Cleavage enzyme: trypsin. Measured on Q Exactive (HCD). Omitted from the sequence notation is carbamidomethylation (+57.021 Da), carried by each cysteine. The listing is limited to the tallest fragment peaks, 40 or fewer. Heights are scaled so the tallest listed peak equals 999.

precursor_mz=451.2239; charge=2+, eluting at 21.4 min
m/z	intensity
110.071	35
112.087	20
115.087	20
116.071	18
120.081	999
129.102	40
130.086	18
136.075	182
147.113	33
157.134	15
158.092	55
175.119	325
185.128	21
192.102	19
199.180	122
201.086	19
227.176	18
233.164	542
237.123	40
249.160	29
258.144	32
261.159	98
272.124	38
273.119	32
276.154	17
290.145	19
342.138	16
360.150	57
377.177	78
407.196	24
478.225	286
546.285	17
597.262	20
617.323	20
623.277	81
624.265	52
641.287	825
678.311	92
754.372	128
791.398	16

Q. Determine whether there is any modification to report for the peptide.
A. No, none.

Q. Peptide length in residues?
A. Residues: 7.

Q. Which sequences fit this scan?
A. FLYTSDR 0.99

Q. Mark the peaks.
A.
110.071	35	unknown
112.087	20	imm. R-NH3
115.087	20	unknown
116.071	18	unknown
120.081	999	imm. F
129.102	40	unknown
130.086	18	unknown
136.075	182	imm. Y
147.113	33	unknown
157.134	15	unknown
158.092	55	y1-NH3
175.119	325	y1
185.128	21	unknown
192.102	19	unknown
199.180	122	unknown
201.086	19	unknown
227.176	18	unknown
233.164	542	a2
237.123	40	unknown
249.160	29	unknown
258.144	32	unknown
261.159	98	b2
272.124	38	unknown
273.119	32	y2-NH3
276.154	17	unknown
290.145	19	y2
342.138	16	unknown
360.150	57	y3-NH3
377.177	78	y3
407.196	24	unknown
478.225	286	y4
546.285	17	unknown
597.262	20	unknown
617.323	20	unknown
623.277	81	y5-H2O
624.265	52	y5-NH3
641.287	825	y5
678.311	92	unknown
754.372	128	y6
791.398	16	unknown

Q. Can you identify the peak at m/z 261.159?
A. The ion b2 accounts for m/z 261.159: the first 2 residues (FL), charge 1+.

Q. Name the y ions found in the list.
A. y1, y2, y3, y4, y5 and y6.